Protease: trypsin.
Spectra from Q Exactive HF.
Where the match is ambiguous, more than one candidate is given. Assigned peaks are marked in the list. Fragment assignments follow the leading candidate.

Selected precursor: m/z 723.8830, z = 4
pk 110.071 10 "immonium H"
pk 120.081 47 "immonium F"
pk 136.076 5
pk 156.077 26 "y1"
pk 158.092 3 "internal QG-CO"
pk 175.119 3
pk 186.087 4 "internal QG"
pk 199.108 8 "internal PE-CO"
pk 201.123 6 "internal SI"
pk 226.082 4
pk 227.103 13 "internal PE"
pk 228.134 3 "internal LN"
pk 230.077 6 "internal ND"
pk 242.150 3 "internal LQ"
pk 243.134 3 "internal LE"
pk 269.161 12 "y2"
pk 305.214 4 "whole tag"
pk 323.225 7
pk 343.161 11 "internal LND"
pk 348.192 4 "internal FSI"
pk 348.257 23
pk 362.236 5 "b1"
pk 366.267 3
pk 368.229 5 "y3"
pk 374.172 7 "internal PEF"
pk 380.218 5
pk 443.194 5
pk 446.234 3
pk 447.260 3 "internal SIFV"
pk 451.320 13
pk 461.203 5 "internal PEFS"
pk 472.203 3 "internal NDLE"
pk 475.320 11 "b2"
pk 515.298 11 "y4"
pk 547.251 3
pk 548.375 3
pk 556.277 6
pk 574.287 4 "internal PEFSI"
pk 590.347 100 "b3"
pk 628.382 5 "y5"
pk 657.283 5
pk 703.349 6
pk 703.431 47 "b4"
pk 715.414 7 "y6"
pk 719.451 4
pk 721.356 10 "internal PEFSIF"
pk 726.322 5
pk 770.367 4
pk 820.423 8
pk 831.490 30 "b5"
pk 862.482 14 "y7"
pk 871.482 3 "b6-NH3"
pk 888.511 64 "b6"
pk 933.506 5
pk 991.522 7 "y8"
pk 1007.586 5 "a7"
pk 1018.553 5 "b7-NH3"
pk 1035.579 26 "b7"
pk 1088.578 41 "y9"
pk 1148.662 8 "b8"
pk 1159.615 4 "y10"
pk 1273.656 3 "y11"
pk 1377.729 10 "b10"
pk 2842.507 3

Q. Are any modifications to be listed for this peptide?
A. Yes. What should be reported: a TMTpro tag on the N-terminus.

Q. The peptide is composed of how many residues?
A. Peptide length = 23 residues.

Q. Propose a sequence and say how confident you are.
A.
1) [TMTpro]-GLDLQGFLNDLENAPEFSIFVLH | 99%

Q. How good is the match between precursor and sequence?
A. Theoretical m/z = 723.8830, thus error = 0.0 ppm.